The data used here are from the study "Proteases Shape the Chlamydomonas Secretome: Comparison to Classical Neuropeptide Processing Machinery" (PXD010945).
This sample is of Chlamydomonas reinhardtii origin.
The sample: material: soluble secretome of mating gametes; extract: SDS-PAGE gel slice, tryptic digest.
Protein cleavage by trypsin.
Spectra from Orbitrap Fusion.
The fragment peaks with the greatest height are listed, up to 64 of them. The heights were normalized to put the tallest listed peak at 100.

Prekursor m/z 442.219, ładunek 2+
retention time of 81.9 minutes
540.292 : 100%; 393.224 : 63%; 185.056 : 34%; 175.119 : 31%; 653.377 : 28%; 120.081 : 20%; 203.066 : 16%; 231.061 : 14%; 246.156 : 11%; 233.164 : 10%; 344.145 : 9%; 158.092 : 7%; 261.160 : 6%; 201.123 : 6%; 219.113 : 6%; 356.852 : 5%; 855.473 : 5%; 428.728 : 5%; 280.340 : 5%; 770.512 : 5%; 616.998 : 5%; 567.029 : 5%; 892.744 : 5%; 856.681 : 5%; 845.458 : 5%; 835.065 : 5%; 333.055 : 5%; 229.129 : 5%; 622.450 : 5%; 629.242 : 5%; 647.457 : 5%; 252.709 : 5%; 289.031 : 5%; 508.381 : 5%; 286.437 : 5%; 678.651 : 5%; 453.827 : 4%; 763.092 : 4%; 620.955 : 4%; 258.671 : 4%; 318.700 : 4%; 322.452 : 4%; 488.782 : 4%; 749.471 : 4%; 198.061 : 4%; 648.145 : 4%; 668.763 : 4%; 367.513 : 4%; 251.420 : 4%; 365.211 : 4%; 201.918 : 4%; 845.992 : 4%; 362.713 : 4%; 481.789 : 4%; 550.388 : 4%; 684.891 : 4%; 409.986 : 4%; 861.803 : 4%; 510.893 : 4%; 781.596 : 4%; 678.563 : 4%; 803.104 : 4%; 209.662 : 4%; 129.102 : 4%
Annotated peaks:
ion	m/z
y1 +R	175.119
y2 +A	246.156
y3 +F	393.224
y4 +F	540.292
y5 +L	653.377
b2 +DD	231.061
b3 +L	344.145
y1-NH3	158.092
y2-NH3	229.129
a2	203.066
int FA	219.113
int LF-CO	233.164
int LF	261.160
imm(F)	120.081
Proposed peptide: DDLFFAR, 99%
Mods: none
Molecular formula: C41H58N10O12
Theoretical neutral mass: 882.4236 Da
Intensity explained: 56%
Bonds covered: 5 of 6
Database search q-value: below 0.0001
Source protein: Eukaryotic translation initiation factor 3 subunit B (CHLRE_03g190100v5, A8IRV6)
Location: 338-344
Order not shown by the fragments: none